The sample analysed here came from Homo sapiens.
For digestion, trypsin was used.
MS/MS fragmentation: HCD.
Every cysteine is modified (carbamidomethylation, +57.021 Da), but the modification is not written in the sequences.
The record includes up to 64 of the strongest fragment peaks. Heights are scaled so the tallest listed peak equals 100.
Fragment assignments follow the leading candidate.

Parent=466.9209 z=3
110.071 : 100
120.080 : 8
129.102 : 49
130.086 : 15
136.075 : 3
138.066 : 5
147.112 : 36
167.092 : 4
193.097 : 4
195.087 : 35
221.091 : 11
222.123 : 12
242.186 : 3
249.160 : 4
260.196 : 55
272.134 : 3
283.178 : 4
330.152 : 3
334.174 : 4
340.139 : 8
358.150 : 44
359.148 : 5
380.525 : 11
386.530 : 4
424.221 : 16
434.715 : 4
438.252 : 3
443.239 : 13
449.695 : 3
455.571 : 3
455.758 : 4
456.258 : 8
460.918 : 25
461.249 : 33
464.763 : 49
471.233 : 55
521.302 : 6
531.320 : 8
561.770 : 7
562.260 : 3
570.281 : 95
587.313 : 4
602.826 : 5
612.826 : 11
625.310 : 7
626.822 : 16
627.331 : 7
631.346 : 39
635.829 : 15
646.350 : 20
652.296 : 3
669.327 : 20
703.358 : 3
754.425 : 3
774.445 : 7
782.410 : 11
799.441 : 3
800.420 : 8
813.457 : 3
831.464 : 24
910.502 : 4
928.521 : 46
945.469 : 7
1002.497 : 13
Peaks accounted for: 147.112 is y1 | 260.196 is y2 | 531.320 is y4 | 646.350 is y5 | 774.445 is y6 | 831.464 is y7 | 928.521 is y8 | 464.763 is y8²⁺ | 521.302 is y9²⁺ | 631.346 is y11²⁺ | 195.087 is b2 | 358.150 is b3 | 471.233 is b4 | 625.310 is b6 | 434.715 is b8²⁺ | 570.281 is b10²⁺ | 626.822 is b11²⁺ | 129.102 is y1-H2O | 130.086 is y1-NH3 | 242.186 is y2-H2O | 813.457 is y7-H2O | 910.502 is y8-H2O | 455.758 is y8-H2O²⁺ | 340.139 is b3-H2O | 561.770 is b10-NH3²⁺ | 167.092 is a2 | 330.152 is a3 | 443.239 is a4 | 460.918 is parent-H2O³⁺ | 461.249 is parent-NH3³⁺ | 193.097 is int GY-CO | 221.091 is int GY | 272.134 is int N(+0.98)R | 283.178 is int PGK | 334.174 is int GYI | 669.327 is int PGKN(+0.98)RD | 110.071 is imm. H | 136.075 is imm. Y
Sequence: HGYIPGKN(+0.98)RDLK
Est. probability: 0.99
Molecular formula: C62H99N19O18
Monoisotopic mass: 1397.7415 Da
Explained intensity: 83%
Protein match: Coronin-1C (CORO1C, Q9ULV4)
Residues whose order the peaks leave open: R9-D10